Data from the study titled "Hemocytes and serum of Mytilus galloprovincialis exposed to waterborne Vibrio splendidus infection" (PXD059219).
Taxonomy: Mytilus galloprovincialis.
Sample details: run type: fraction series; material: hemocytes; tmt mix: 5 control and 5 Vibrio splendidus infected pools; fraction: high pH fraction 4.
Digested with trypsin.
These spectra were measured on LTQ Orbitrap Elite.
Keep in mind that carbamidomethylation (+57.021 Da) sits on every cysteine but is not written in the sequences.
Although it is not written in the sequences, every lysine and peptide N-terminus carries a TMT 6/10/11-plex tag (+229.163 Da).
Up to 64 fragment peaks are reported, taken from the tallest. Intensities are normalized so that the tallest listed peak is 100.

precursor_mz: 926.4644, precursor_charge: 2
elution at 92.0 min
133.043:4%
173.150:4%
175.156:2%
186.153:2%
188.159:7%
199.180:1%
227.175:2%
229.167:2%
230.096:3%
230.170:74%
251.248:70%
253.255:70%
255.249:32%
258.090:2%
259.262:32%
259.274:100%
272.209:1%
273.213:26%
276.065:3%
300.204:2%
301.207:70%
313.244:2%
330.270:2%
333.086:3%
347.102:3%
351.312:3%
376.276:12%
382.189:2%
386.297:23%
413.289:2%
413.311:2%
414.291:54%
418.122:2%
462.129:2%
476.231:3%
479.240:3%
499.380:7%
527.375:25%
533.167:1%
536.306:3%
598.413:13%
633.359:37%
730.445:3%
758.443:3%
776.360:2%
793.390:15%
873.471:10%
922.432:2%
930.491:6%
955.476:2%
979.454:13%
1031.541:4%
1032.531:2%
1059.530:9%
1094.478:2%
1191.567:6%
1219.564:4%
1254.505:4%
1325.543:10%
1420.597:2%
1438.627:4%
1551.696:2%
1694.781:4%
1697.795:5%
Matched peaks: {"y1 +K": 376.28, "y2 +C": 536.31, "y3 +P": 633.36, "y4 +C": 793.39, "y5 +E": 922.43, "y6 +G": 979.45, "y7 +D": 1094.48, "y8 +C": 1254.51, "y9 +A": 1325.54, "y10 +I": 1438.63, "y11²⁺ +I": 776.36, "b1 +A": 301.21, "b2 +I": 414.29, "b3 +I": 527.38, "b4 +A": 598.41, "b5 +C": 758.44, "b6 +D": 873.47, "b7 +G": 930.49, "b8 +E": 1059.53, "b9 +C": 1219.56, "a1": 273.21, "a2": 386.30, "a3": 499.38, "a5": 730.45, "a8": 1031.54, "a9": 1191.57, "internal II-CO": 199.18, "internal II": 227.18, "internal CP-CO": 230.10, "internal CP": 258.09, "internal CD": 276.07, "internal CDG": 333.09, "internal ACD": 347.10, "internal CPC": 418.12, "internal CDGE": 462.13, "immonium C(cam)": 133.04, "intact tag": 230.17}
Putative peptide: AIIACDGECPCK
Confidence: 99%
Other contenders: none
Molecular formula: C71[13C]8H132N18[15N]2O24S3
Theoretical neutral mass: 1850.9095 Da
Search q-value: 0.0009
From protein: Agrin (MGAL_10B025405, A0A8B6BVN2)
Organism: Mytilus galloprovincialis
Measured neutral mass: 1850.914 Da